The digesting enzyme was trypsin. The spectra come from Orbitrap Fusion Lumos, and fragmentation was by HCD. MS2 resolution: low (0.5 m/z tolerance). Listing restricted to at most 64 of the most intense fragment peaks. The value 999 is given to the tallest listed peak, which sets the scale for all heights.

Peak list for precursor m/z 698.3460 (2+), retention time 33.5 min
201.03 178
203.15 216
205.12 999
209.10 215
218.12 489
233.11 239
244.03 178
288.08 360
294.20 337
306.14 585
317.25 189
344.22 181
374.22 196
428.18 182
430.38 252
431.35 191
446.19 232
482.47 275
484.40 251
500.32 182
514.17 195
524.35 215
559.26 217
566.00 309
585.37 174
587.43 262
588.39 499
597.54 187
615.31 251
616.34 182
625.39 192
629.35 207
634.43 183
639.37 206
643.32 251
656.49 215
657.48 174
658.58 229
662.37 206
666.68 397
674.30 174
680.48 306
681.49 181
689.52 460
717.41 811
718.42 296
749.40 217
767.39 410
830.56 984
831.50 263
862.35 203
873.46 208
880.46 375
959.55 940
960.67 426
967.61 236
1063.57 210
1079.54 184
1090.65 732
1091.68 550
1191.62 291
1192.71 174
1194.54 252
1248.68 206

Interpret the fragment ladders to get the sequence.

From precursor m/z 698.3460 and charge 2+, the neutral mass comes to 1394.677 Da.

y ladder, read from the C-terminal end, beginning with water plus a proton (19.018):
y2 218.12: +199.10 = a gap (could be A + K/Q, in either order)
y3 317.25: +99.13 = V
y4 430.38: +113.13 = L/I
y6 588.39: +158.01 = a gap (could be A + S, or G + T, in either order)
y7 717.41: +129.02 = E
y8 830.56: +113.15 = L/I
y9 959.55: +128.99 = E
y10 1090.65: +131.10 = M
y11 1191.62: +100.97 = T
y12 1248.68: +57.06 = G
Remainder from the last y ion to MH+: 147.00 = a gap consistent with F, or M(+15.99)

The b-ion series, read from the N-terminus, with a start of 1.007 (one proton):
b2 205.12: +204.11 = a gap (could be C + T, or F + G, or G + M(+15.99), in either order)
b3 306.14: +101.02 = T
b? 1079.54: +773.40 = residues left unassigned
The whole peptide (MH+ - H2O) lies 298.13 above the last b ion, matching residues left unassigned

Together the steps give [gap 147.00]GTMELE[gap 158.01]LV[gap 199.10], with each open stretch written as its mass. Any L could be I.

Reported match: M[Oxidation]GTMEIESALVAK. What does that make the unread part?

- M[Oxidation]: calculated 147.035, observed 147.00
- SA: calculated 158.069, observed 158.01
- AK: calculated 199.132, observed 199.10
Its calculated mass is 1394.679 Da, and the precursor gives 1394.677.

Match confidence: 0.99
Peak annotations: y2+ at 218.12 | y3+ at 317.25 | y4+ at 430.38 | y6+ at 588.39 | y7+ at 717.41 | y8+ at 830.56 | y9+ at 959.55 | y10+ at 1090.65 | y11+ at 1191.62 | y12+ at 1248.68 | b2+ at 205.12 | b3+ at 306.14 | b10+ at 1079.54 | b3-H2O+ at 288.08 | prec-H2O++ at 689.52 | y7+ 13C at 718.42 | y8+ 13C at 831.50 | y9+ 13C at 960.67 | y10+ 13C at 1091.68 | y11+ 13C at 1192.71